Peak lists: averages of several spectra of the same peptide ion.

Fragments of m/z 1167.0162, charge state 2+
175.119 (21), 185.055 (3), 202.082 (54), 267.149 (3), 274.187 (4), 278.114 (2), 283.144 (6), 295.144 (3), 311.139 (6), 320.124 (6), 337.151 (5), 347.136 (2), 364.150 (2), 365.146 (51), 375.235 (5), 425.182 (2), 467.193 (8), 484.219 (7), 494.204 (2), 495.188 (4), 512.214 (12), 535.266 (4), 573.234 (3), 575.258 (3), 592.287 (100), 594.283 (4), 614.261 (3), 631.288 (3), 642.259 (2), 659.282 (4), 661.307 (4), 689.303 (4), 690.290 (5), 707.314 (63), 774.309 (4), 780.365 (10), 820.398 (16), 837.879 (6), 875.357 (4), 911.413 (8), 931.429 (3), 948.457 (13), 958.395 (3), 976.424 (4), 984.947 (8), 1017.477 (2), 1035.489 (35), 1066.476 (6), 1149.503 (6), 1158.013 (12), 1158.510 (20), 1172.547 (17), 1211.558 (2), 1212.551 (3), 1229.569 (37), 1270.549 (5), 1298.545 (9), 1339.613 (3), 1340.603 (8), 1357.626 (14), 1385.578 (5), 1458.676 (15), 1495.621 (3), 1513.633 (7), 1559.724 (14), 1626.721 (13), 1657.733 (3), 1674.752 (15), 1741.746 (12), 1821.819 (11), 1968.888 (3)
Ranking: {"SNYFFDTTQGHSQIN(deam)GC(cam)TVR": 0.99}
Matched intensity: 96%; Backbone bonds with an ion: 18 of 19; Residues the ladder does not order: S1-N2
What each peak is:
  592.287 y5+
  707.314 y6+
  202.082 b2+
  365.146 b3+
  1229.569 y11+
  1035.489 y9+
  175.119 y1+
  1158.510 parent-NH3++
  1172.547 y10+
  820.398 y7+
  1674.752 y15+
  1458.676 y13+
  1357.626 y12+
  1559.724 y14+
  1626.721 b14+
  948.457 y8+
  1741.746 b15+
  512.214 b4+
  1158.013 parent-H2O++
  1821.819 y16+
  780.365 y14++
  1298.545 b11+
  984.947 y17++
  911.413 y16++
  1340.603 y12-NH3+
  1513.633 b13+
  484.219 a4+
  283.144 internal YF-CO
  311.139 internal YF
  1066.476 y18++
  837.879 y15++
  1385.578 b12+
  375.235 y3+
  690.290 y6-NH3+
  1270.549 a11+
  337.151 a3+
  659.282 b5+
  274.187 y2+
  535.266 y4+
  774.309 b6+
  689.303 y6-H2O+
  495.188 b4-NH3+
  875.357 b7+
  1968.888 y17+
  573.234 internal YFFD
  267.149 internal FF-CO
  185.055 b2-NH3+
  958.395 b8-H2O+
  1495.621 b13-H2O+
  1657.733 y15-NH3+
  1212.551 y11-NH3+
  931.429 y8-NH3+
  631.288 a5+
  295.144 internal FF
  575.258 y5-NH3+
  1339.613 y12-H2O+
  1017.477 y9-H2O+
  347.136 b3-H2O+
  1211.558 y11-H2O+
  425.182 internal NYF
  642.259 b5-NH3+
  494.204 b4-H2O+
  278.114 internal NY
  364.150 internal FDT

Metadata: This one is from Escherichia coli. Method used for fragmentation: HCD.